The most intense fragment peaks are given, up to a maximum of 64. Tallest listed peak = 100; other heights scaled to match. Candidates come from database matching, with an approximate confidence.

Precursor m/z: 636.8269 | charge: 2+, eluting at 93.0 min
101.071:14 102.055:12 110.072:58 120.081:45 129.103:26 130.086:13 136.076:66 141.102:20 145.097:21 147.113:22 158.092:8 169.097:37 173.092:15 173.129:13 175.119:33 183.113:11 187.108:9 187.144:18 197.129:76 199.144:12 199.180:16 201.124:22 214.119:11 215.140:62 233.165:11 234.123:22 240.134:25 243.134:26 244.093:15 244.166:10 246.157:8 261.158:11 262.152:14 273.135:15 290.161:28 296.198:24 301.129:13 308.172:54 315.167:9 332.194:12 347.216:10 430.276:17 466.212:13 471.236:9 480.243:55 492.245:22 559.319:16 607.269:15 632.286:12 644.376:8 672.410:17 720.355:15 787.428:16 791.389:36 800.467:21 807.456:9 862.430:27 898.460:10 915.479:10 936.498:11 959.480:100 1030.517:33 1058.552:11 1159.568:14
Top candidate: IEDQDLEALAR
How sure: 0.99
Modified residues: none; Theoretical neutral mass: 1271.6357 Da; Precursor error: +2.7 ppm; Matched intensity: 21%; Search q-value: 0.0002; Source protein: tRNA (adenine(58)-N(1))-methyltransferase non-catalytic subunit TRM6 (trmt-6, Q94416); Position in protein: 316-326; Taxon: Caenorhabditis elegans; Neutral mass: 1271.639 Da
Interpreted peaks:
101.071 14 imm(Q)
102.055 12 imm(E)
110.072 58 ?
120.081 45 ?
129.103 26 ?
130.086 13 ?
136.076 66 ?
141.102 20 ?
145.097 21 ?
147.113 22 ?
158.092 8 y1-NH3
169.097 37 ?
173.092 15 ?
173.129 13 ?
175.119 33 y1
183.113 11 ?
187.108 9 ?
187.144 18 ?
197.129 76 ?
199.144 12 ?
199.180 16 ?
201.124 22 ?
214.119 11 ?
215.140 62 a2
233.165 11 ?
234.123 22 ?
240.134 25 ?
243.134 26 b2
244.093 15 ?
244.166 10 ?
246.157 8 y2
261.158 11 ?
262.152 14 ?
273.135 15 ?
290.161 28 ?
296.198 24 ?
301.129 13 ?
308.172 54 ?
315.167 9 ?
332.194 12 ?
347.216 10 ?
430.276 17 y4
466.212 13 ?
471.236 9 ?
480.243 55 ?
492.245 22 ?
559.319 16 y5
607.269 15 ?
632.286 12 ?
644.376 8 ?
672.410 17 y6
720.355 15 ?
787.428 16 y7
791.389 36 ?
800.467 21 ?
807.456 9 ?
862.430 27 ?
898.460 10 y8-NH3
915.479 10 y8
936.498 11 ?
959.480 100 ?
1030.517 33 y9
1058.552 11 ?
1159.568 14 y10
Likely interfering peptide: ITVPAALDTESR (2+), giving y2 262.152, y4 492.245, y5 607.269, y6 720.355, y7 791.389, y8 862.430, y9 959.480, y10 1058.552

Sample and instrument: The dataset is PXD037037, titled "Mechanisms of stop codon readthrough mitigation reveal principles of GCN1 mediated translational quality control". The study's record names Caenorhabditis elegans and Homo sapiens. Proteolysis was carried out with trypsin. Spectra from Q Exactive HF, fragmentation method HCD.